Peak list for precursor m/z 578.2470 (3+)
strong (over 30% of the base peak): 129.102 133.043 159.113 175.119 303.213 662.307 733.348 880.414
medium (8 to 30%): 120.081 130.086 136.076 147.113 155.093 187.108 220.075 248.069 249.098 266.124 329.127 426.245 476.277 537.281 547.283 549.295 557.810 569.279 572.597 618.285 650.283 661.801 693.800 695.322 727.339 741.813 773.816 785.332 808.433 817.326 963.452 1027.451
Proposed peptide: VSC(cam)SGSQM(ox)FADEDKR, 0.99
PTMs: carbamidomethylation on C3 and oxidation on M8
Error: -0.0 ppm
From protein: Desmoplakin b (LOC115591463, A0A671W225)
Protein positions: 618-632
Protein's organism: Sparus aurata
Observed mass: 1731.719 Da
Order not fixed by the main ion series: G5-Q7, E12-D13
Labelled peaks:
- 175.119: y1
- 303.213: y2
- 547.283: y4
- 662.307: y5
- 733.348: y6
- 880.414: y7
- 1027.451: y8
- 650.283: y11 2+
- 693.800: y12 2+
- 773.816: y13 2+
- 817.326: y14 2+
- 187.108: b2
- 963.452: y8-CH4SO
- 618.285: y11-CH4SO 2+
- 661.801: y12-CH4SO 2+
- 741.813: y13-CH4SO 2+
- 785.332: y14-CH4SO 2+
- 329.127: b3-H2O
- 159.113: a2
- 220.075: SC(cam)-CO internal
- 248.069: SC(cam) internal
- 120.081: imm(F)
- 133.043: imm(C(cam))

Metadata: Origin (species): Sparus aurata. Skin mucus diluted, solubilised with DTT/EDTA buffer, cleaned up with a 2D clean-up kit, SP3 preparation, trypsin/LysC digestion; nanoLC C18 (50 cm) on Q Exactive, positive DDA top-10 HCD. Experimental condition: material: skin mucus; treatment: hypoxia. Digestion of the proteins employed trypsin. These spectra were measured on Q Exactive.